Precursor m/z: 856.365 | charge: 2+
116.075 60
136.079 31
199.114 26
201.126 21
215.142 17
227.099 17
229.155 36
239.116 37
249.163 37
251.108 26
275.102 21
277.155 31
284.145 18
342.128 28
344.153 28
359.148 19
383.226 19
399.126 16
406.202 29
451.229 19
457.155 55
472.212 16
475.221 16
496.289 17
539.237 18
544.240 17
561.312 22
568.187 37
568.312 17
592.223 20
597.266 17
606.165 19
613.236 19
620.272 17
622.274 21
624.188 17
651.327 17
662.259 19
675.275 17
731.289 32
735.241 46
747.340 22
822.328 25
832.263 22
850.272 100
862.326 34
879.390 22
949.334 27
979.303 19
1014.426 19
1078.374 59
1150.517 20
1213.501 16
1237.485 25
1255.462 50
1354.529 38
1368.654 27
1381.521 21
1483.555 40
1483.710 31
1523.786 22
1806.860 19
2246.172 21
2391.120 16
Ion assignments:
229.16  y2
249.16  a2
277.16  b2
406.20  b3
1255.46  b10
1354.53  b11
Best match: YIEPEDDYDDVEIP (high, 90%)
Mods: none; Elemental formula: C76H106N14O31; Monoisotopic mass: 1710.7148 Da; Share of listed intensity explained: 13%; Bond coverage: 5 of 13; Source protein: SLP adapter and CSK-interacting membrane protein (SCIMP, Q6UWF3); Location: 124-137; Observed mass: 1710.715 Da; Residues the ladder does not order: Y1-I2, P4-D10, I13-P14

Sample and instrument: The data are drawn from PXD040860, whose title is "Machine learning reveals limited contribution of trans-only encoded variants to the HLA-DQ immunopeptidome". The biological material was derived from Homo sapiens. Experimental condition: run type: fraction series; strain: IHW09084; material: HLA-homozygous B lymphoblastoid cells; medium: RPMI with 15% fetal bovine serum and sodium pyruvate; extract: HLA-DQ-bound peptides (SPVL3 antibody affinity eluate); fraction: RP-HPLC fraction 23. The peptides under study were measured in the absence of a protease digestion step. The peptides were measured on TripleTOF 5600.